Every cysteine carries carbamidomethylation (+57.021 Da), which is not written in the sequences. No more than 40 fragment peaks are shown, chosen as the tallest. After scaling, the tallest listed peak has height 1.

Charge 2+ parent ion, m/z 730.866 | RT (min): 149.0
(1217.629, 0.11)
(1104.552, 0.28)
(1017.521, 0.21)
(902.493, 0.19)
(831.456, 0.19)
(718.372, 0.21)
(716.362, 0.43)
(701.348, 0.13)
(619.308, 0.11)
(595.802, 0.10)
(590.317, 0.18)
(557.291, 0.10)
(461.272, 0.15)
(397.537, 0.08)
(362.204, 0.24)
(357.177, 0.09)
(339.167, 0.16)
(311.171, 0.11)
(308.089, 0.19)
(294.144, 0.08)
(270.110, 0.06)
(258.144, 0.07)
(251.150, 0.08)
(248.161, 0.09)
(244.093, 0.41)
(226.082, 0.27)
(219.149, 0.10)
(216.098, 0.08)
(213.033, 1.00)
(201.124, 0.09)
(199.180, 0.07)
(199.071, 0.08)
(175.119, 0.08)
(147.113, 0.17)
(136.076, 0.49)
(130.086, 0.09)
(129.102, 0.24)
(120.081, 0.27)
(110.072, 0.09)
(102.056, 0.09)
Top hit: ENLSDALQEVNTK
Confidence: 0.99
Elemental formula: C60H101N17O25 | Bond coverage: 11 of 12 | Protein match: Paralemmin-1 (palm1a, Q568R7) | Position in protein: 106-118 | Residues whose order the peaks leave open: E1-N2
Peak identities: 102.056: a1, 129.102: y1-H2O, 130.086: y1-NH3, 147.113: y1, 201.124: LS internal, 216.098: a2, 226.082: b2-H2O, 244.093: b2, 248.161: y2, 339.167: b3-H2O, 357.177: b3, 362.204: y3, 461.272: y4, 590.317: y5, 701.348: y6-NH3, 718.372: y6, 831.456: y7, 902.493: y8, 1017.521: y9, 1104.552: y10, 1217.629: y11

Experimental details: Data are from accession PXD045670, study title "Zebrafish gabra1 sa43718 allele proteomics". Organism: Danio rerio. TCA precipitation, PreOmics iST tryptic digestion, C18 nanoLC (180 min gradient), Q Exactive Plus DDA top10 positive mode, label-free spectral counts. Peptides were generated by digestion with trypsin.